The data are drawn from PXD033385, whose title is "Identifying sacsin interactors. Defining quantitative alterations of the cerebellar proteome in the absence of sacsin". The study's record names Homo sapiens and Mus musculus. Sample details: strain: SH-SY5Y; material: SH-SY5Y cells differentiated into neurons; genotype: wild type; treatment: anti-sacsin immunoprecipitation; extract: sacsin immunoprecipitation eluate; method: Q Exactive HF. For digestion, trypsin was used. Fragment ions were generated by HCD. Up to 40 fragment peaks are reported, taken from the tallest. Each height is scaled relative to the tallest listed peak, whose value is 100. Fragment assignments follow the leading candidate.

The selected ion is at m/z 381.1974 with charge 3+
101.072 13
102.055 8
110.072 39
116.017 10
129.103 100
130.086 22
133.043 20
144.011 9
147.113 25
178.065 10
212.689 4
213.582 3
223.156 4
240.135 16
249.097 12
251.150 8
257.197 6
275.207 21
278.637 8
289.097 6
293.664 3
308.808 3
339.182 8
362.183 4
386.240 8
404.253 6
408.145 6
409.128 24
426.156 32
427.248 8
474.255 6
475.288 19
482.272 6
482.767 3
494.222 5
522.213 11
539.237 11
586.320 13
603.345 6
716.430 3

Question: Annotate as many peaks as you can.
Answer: 147.113 y(1) +K, 275.207 y(2) +K, 404.253 y(3) +E, 475.288 y(4) +A, 603.345 y(5) +Q, 716.430 y(6) +L, 427.248 y(7)++ +H, 289.097 b(2) +C[Carbamidomethyl]Q, 426.156 b(3) +H, 213.582 b(3)++, 539.237 b(4) +L, 129.103 y(1)-H2O, 130.086 y(1)-NH3, 257.197 y(2)-H2O, 386.240 y(3)-H2O, 586.320 y(5)-NH3, 293.664 y(5)-NH3++, 482.272 y(8)-H2O++, 482.767 y(8)-NH3++, 408.145 b(3)-H2O, 409.128 b(3)-NH3, 522.213 b(4)-NH3, 133.043 a(1), 223.156 int(HL-CO), 251.150 int(HL), 101.072 immonium Q, 102.055 immonium E, 110.072 immonium H

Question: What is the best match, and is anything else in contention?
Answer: C[Carbamidomethyl]QHLQAEKK
How sure: 0.99
Not ruled out: none